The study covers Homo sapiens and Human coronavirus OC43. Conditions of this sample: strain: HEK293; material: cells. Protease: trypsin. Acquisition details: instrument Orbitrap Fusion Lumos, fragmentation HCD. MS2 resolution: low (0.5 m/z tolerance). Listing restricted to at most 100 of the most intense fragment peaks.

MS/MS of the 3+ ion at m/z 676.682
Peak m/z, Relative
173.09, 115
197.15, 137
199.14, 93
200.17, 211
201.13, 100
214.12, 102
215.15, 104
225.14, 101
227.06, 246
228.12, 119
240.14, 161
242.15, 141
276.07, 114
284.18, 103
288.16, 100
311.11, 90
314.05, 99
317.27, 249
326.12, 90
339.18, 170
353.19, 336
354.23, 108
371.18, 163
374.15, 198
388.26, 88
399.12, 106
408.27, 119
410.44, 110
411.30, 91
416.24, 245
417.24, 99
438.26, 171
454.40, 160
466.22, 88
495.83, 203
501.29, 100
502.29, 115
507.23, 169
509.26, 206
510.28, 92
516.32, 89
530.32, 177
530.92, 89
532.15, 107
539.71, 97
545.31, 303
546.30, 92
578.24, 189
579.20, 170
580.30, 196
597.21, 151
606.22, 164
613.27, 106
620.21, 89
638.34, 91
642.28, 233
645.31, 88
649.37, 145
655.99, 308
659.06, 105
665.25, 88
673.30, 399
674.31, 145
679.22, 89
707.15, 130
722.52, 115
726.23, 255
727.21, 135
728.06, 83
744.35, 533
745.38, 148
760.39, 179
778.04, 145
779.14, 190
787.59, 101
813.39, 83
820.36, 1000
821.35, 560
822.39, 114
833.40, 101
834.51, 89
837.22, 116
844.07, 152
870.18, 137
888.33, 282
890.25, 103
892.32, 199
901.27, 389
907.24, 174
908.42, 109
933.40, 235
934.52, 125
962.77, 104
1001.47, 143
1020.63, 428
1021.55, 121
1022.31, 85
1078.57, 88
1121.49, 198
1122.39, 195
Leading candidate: QLEPEFYTSLFQEVGLK, confident
Modified residues: none | Formula: C95H142N20O29 | Theoretical neutral mass: 2027.0252 Da | Intensity explained: 36% | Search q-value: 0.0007 | Source protein: Ral GTPase-activating protein subunit beta (RALGAPB, Q86X10) | Organism: Homo sapiens | Order taken from the database: Q1-E3, P4-E5, G15-K17
What each peak is:
317.27	y3
416.24	y4
545.31	y5
673.30	y6
820.36	y7
933.40	y8
1020.63	y9
1121.49	y10
371.18	b3
597.21	b5
744.35	b6
907.24	b7
353.19	b3-H2O
214.12	a2
242.15	b2 or y2-H2O
354.23	b3-H2O 13C
546.30	y5 13C
674.31	y6 13C
745.38	b6 13C
821.35	y7 13C
908.42	b7 13C
934.52	y8 13C
1021.55	y9 13C